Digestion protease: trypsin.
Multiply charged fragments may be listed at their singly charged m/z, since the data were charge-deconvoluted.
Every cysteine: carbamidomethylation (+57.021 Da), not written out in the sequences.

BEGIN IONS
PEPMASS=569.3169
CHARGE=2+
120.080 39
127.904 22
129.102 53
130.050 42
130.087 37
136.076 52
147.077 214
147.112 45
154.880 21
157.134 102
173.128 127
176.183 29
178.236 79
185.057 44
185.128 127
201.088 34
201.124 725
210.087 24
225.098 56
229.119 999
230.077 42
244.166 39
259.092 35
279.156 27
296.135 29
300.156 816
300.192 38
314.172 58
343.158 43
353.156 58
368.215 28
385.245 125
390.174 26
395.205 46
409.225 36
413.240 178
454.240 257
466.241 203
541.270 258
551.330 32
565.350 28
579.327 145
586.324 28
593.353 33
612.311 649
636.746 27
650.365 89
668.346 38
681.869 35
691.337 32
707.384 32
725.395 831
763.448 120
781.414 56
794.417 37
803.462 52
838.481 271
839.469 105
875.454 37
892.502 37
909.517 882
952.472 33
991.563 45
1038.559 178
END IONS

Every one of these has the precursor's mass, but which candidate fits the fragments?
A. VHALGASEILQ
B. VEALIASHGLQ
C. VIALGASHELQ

B
In terms of matched b and y ions, the counts are 3 for A, 12 for B and 3 for C.

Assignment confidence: secure
Marked peaks: 130.050 (y1-NH3), 147.077 (y1), 157.134 (AL-CO internal), 185.128 (AL internal), 201.088 (EA internal), 201.124 (a2), 225.098 (SH internal), 229.119 (b2), 296.135 (ASH internal), 300.156 (b3), 314.172 (EAL internal), 353.156 (ASHG internal), 385.245 (a4), 395.205 (SHGL internal), 413.240 (b4), 454.240 (y4), 541.270 (y5), 612.311 (y6), 707.384 (y7-H2O), 725.395 (y7), 838.481 (y8), 909.517 (y9), 991.563 (b10), 1038.559 (y10)